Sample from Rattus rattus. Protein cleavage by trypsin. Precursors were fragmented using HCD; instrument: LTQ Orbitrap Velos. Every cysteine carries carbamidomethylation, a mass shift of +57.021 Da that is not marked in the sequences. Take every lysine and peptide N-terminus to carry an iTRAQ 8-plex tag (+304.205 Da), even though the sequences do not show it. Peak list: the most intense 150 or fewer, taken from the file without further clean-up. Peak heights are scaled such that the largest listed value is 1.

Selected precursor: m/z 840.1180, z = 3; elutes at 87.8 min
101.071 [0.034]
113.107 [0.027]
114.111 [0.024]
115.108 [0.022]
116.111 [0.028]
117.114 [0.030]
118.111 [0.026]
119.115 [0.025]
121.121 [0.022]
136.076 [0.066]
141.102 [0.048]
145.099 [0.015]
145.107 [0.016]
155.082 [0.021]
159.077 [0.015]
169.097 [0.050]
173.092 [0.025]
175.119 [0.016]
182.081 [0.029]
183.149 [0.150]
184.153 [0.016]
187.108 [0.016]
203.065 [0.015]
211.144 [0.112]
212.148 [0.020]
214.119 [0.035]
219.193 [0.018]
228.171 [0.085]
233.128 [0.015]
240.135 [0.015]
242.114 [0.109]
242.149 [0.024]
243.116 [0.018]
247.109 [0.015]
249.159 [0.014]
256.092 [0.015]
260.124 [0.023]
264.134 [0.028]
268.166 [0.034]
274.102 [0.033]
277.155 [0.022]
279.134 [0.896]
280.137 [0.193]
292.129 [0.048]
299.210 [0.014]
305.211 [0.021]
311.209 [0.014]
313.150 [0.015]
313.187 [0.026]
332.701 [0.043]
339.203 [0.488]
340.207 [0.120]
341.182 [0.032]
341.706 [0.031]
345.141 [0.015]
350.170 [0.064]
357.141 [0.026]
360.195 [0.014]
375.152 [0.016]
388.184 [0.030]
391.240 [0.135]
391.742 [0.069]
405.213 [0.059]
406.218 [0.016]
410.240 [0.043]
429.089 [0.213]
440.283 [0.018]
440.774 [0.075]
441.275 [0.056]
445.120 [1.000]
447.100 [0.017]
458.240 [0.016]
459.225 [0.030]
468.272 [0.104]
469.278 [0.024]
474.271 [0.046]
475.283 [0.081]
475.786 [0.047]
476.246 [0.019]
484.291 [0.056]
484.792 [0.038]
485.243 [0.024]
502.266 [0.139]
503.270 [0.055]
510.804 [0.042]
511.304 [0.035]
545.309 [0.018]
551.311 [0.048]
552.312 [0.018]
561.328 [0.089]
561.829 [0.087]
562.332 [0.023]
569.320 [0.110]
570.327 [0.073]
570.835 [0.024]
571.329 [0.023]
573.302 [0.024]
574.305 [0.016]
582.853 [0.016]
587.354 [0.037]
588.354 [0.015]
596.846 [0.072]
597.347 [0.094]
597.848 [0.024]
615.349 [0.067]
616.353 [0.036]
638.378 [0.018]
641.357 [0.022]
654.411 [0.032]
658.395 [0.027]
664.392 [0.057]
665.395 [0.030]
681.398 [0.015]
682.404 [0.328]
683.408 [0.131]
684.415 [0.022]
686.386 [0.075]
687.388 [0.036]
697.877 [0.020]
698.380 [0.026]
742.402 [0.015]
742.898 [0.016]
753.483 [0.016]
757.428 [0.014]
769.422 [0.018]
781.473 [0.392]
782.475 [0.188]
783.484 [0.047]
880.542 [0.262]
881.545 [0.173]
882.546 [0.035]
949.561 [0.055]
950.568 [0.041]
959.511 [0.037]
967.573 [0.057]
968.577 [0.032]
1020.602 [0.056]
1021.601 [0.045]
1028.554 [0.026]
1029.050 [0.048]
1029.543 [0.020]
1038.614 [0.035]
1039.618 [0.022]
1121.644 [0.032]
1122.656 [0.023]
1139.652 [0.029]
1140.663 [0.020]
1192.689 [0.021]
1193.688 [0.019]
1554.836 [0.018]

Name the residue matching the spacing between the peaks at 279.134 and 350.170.
A residue mass of 71.037, that of alanine (A), matches the observed gap of 71.036.

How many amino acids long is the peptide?
Length: 21 residues.

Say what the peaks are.
101.071: immonium Q, 113.107: reporter, 114.111: reporter, 115.108: reporter, 116.111: reporter, 117.114: reporter, 118.111: reporter, 119.115: reporter, 121.121: reporter, 136.076: immonium Y, 182.081: y1, 240.135: int AAP, 242.114: int SAT-H2O, 243.116: int SAT-H2O M+1, 256.092: int ASD-H2O, 260.124: int SAT, 274.102: int ASD, 279.134: y2, 280.137: y2 M+1, 305.211: cleaved tag, 339.203: int PLQ, 340.207: int PLQ M+1, 345.141: int ASDA, 350.170: y3, 375.152: int TASD, 405.213: int LQY, 406.218: int LQY M+1, 410.240: int APLQ, 440.283: a1, 468.272: b1, 469.278: b1 M+1, 476.246: int QYLA, 502.266: int PLQY, 503.270: int PLQY M+1, 551.311: b2-H2O, 552.312: b2-H2O M+1, 569.320: b2, 570.327: b2 M+1, 571.329: b2 M+2, 615.349: int PLQYL, 616.353: int PLQYL M+1, 654.411: a3, 664.392: b3-H2O, 665.395: b3-H2O M+1, 682.404: b3, 683.408: b3 M+1, 684.415: b3 M+2, 686.386: int PLQYLA, 687.388: int PLQYLA M+1, 753.483: a4, 781.473: b4, 782.475: b4 M+1, 783.484: b4 M+2, 880.542: b5, 881.545: b5 M+1, 882.546: b5 M+2, 949.561: b6-H2O, 950.568: b6-H2O M+1, 967.573: b6, 968.577: b6 M+1, 1020.602: b7-H2O, 1021.601: b7-H2O M+1, 1038.614: b7, 1039.618: b7 M+1, 1121.644: b8-H2O, 1122.656: b8-H2O M+1, 1139.652: b8, 1140.663: b8 M+1, 1192.689: b9-H2O, 1193.688: b9-H2O M+1, 1554.836: b13

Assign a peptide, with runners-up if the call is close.
YTIVVSATASDAAPLQYLAPY, 99%

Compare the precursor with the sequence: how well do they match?
m/z (calc) = 840.1176; error = +0.5 ppm.